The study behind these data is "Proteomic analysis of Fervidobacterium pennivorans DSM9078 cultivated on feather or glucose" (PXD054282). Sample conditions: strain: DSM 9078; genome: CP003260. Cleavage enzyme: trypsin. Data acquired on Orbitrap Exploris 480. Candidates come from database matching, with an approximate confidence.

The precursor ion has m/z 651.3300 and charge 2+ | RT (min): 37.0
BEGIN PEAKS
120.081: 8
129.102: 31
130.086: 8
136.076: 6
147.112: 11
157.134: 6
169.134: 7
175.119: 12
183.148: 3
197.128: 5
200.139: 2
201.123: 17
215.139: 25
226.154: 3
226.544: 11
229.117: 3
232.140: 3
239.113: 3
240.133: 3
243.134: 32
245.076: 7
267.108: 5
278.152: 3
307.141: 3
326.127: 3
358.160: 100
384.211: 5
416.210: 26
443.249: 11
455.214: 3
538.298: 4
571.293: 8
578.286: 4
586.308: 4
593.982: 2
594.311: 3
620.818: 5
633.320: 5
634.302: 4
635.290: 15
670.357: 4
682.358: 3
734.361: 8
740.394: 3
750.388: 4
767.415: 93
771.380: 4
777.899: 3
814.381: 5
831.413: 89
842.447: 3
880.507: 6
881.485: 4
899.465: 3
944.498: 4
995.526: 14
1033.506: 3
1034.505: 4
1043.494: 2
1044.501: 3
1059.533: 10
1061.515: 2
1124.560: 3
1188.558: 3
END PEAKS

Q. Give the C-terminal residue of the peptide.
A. R, that is, arginine.

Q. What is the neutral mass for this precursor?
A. Subtract 1.00728 from the m/z and multiply the result by 2: 1300.645 Da.

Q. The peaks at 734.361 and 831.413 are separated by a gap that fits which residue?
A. The separation is 97.052, consistent with proline (P) at residue mass 97.053.

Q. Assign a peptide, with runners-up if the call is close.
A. IEDIPVGM[Oxidation]QQR 99%

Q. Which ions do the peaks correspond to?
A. PV-CO internal = 169.13; y(1) = 175.12; PV internal = 197.13; DI-CO internal = 201.12; a(2) = 215.14; DI internal = 229.12; b(2) = 243.13; ED internal = 245.08; b(3) = 358.16; y(7)-CH4SO++ = 384.21; y(7)++ = 416.21; EDIP internal = 455.21; y(5)-CH4SO = 571.29; y(5) = 635.29; y(6) = 734.36; y(7)-CH4SO = 767.42; y(7)-NH3 = 814.38; y(7) = 831.41; y(8) = 944.50; y(9)-CH4SO = 995.53; y(9) = 1059.53; y(10) = 1188.56

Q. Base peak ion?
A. Ion b(3) is the peak at m/z 358.160: the first 3 residues (IED), charge 1+.

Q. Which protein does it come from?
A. ATPase component of uncharacterized ABC-type transporter (Ferpe_0005, H9U9H5), residues 157 to 167.